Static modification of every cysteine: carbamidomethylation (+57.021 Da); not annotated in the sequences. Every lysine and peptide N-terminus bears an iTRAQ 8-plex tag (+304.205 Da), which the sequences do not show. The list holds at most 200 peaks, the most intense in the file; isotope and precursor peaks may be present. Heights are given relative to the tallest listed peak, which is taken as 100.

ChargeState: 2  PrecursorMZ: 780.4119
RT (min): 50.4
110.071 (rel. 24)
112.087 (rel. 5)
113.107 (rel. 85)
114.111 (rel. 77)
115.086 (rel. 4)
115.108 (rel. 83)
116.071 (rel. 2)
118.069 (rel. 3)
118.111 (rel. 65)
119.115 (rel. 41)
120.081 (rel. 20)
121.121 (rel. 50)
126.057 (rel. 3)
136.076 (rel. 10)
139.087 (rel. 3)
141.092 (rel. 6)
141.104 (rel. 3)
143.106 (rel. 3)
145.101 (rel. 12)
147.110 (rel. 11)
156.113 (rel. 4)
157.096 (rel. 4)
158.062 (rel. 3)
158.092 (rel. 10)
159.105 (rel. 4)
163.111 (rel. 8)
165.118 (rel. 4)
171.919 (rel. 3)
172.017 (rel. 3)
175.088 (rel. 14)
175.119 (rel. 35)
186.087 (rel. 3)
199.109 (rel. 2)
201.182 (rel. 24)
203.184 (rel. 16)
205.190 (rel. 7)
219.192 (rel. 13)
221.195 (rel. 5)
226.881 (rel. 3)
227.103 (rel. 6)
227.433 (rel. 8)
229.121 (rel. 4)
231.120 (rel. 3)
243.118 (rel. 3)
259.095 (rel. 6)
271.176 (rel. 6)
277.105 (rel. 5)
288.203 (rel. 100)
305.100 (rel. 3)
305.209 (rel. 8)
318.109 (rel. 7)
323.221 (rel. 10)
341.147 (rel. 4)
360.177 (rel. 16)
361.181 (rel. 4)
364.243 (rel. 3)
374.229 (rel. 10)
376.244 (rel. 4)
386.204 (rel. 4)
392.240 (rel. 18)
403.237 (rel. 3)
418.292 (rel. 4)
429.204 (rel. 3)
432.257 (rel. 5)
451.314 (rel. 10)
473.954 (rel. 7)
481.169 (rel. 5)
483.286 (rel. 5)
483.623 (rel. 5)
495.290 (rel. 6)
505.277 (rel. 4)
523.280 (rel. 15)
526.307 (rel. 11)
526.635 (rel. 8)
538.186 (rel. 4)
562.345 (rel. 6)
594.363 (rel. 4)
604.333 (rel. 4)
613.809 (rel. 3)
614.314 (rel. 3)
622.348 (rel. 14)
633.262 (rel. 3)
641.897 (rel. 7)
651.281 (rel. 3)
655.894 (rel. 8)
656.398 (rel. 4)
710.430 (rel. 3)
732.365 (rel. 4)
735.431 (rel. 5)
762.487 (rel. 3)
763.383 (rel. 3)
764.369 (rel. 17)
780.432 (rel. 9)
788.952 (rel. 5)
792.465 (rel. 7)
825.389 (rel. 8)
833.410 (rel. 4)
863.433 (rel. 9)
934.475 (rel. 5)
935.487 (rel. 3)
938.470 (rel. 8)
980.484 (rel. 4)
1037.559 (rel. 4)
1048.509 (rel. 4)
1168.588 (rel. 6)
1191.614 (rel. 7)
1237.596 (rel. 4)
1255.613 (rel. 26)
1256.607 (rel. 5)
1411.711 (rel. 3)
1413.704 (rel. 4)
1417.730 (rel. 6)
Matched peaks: 288.203 [y2], 113.107 [tag reporter], 115.108 [tag reporter], 114.111 [tag reporter], 118.111 [tag reporter], 121.121 [tag reporter], 119.115 [tag reporter], 175.119 [y1], 392.240 [b1], 523.280 [b2], 622.348 [b3], 136.076 [immonium Y], 158.092 [y1-NH3], 938.470 [y7], 825.389 [y6], 792.465 [b5], 495.290 [a2], 1168.588 [y9], 271.176 [y2-NH3], 735.431 [b4], 481.169 [internal YW(+15.99)D], 112.087 [immonium R-NH3], 505.277 [b2-H2O], 604.333 [b3-H2O], 594.363 [a3], 1037.559 [y8], 386.204 [y3-NH3], 403.237 [y3], 364.243 [a1]
Hits:
1) SMVLGYW(+15.99)DIR | leaning, 75%

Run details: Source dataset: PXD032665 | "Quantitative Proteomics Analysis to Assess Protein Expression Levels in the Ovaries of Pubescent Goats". Sample: Capra hircus. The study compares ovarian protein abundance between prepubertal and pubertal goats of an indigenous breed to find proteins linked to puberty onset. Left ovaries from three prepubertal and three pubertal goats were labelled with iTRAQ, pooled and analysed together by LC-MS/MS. Recorded for this sample: strain: Anhui white goat; material: ovary; itraq mix: prepubertal and pubertal ovaries. Digestion of the proteins employed trypsin. Data acquired on Q Exactive HF.